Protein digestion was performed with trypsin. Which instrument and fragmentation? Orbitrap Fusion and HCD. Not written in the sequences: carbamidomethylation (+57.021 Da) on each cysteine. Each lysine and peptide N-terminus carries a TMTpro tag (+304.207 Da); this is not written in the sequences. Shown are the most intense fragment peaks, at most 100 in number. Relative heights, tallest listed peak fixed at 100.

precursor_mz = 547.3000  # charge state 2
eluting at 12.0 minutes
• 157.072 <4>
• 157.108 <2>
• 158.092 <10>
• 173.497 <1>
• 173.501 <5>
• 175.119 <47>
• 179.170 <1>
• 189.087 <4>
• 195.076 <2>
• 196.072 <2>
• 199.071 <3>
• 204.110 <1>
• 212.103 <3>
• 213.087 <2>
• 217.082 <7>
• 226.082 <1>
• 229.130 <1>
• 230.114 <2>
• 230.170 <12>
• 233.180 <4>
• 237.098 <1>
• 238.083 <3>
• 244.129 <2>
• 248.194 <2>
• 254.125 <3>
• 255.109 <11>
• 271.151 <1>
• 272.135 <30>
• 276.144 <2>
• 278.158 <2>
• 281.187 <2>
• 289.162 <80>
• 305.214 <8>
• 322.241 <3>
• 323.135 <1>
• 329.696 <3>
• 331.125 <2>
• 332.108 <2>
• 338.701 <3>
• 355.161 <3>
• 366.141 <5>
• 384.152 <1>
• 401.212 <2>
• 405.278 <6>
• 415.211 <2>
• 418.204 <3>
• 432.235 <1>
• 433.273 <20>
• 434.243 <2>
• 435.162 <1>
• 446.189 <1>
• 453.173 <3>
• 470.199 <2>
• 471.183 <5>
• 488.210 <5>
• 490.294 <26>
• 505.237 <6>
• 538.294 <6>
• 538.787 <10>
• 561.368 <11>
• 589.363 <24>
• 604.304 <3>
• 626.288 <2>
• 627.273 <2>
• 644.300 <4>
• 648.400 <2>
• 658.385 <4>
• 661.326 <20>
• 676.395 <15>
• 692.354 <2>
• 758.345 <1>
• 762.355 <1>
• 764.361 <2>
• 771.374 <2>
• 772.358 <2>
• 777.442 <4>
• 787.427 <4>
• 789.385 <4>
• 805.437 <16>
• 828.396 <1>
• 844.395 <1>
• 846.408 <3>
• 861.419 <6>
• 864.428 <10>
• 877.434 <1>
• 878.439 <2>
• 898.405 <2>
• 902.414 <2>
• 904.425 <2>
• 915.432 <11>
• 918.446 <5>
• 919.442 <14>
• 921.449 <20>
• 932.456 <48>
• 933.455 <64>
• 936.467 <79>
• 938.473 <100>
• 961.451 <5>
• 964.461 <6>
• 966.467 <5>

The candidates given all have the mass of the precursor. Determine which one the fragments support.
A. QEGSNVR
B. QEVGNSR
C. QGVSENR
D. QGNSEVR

Option C: QGVSENR. Counting the matched b and y ions gives 3 for A, 3 for B, 11 for C and 5 for D.

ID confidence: firm
Peak annotations: {"157.108": "y1-H2O", "158.092": "y1-NH3", "175.119": "y1", "244.129": "internal-GVS", "271.151": "y2-H2O", "272.135": "y2-NH3", "289.162": "y2", "305.214": "whole tag", "331.125": "internal-SEN", "405.278": "a1", "418.204": "y3", "433.273": "b1", "488.210": "y4-NH3", "490.294": "b2", "505.237": "y4", "538.294": "precursor-H2O^2+", "538.787": "precursor-NH3^2+", "561.368": "a3", "589.363": "b3", "604.304": "y5", "644.300": "y6-NH3", "648.400": "a4", "658.385": "b4-H2O", "661.326": "y6", "676.395": "b4", "777.442": "a5", "787.427": "b5-H2O", "805.437": "b5"}